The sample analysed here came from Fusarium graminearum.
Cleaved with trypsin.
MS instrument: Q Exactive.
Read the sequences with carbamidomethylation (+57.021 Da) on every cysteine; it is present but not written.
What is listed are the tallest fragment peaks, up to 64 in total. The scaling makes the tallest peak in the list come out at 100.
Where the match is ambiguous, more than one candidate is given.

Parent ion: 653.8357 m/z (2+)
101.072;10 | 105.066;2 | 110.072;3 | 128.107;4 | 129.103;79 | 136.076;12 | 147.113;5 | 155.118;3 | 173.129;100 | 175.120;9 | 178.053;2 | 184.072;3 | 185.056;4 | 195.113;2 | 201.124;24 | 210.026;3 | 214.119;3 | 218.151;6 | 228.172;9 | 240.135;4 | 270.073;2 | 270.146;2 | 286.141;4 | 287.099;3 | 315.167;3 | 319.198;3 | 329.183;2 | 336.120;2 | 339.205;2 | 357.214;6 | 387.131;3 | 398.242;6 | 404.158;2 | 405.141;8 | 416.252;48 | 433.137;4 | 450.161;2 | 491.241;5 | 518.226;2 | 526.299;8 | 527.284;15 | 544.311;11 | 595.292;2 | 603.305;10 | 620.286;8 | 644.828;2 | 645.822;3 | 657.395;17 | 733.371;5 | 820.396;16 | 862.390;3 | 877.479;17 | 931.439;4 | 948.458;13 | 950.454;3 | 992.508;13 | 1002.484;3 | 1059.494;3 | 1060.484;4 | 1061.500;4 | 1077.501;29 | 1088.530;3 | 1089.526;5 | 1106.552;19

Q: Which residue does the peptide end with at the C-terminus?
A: Lysine [K].

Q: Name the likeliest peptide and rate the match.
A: TVNDGYIQPTAK
How sure: 99%

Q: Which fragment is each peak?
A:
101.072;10 imm(Q) | 105.066;2 ? | 110.072;3 ? | 128.107;4 ? | 129.103;79 y1-H2O+ | 136.076;12 imm(Y) | 147.113;5 y1+ | 155.118;3 ? | 173.129;100 a2+ | 175.120;9 ? | 178.053;2 ? | 184.072;3 ? | 185.056;4 ? | 195.113;2 ? | 201.124;24 b2+ | 210.026;3 ? | 214.119;3 int VN | 218.151;6 y2+ | 228.172;9 ? | 240.135;4 ? | 270.073;2 ? | 270.146;2 int PTA | 286.141;4 ? | 287.099;3 int NDG | 315.167;3 b3+ | 319.198;3 y3+ | 329.183;2 ? | 336.120;2 int DGY | 339.205;2 int IQP | 357.214;6 ? | 387.131;3 ? | 398.242;6 y4-H2O+ | 404.158;2 ? | 405.141;8 ? | 416.252;48 y4+ | 433.137;4 ? | 450.161;2 int NDGY | 491.241;5 ? | 518.226;2 ? | 526.299;8 y5-H2O+ | 527.284;15 y5-NH3+ | 544.311;11 y5+ | 595.292;2 ? | 603.305;10 ? | 620.286;8 ? | 644.828;2 precursor-H2O++ | 645.822;3 ? | 657.395;17 y6+ | 733.371;5 ? | 820.396;16 ? | 862.390;3 ? | 877.479;17 y8+ | 931.439;4 ? | 948.458;13 ? | 950.454;3 ? | 992.508;13 y9+ | 1002.484;3 ? | 1059.494;3 ? | 1060.484;4 ? | 1061.500;4 ? | 1077.501;29 ? | 1088.530;3 y10-H2O+ | 1089.526;5 b10+ | 1106.552;19 y10+

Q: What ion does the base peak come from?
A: m/z 173.129 is labelled a2+, which refers to the first 2 residues (TV), charge 1+, minus CO.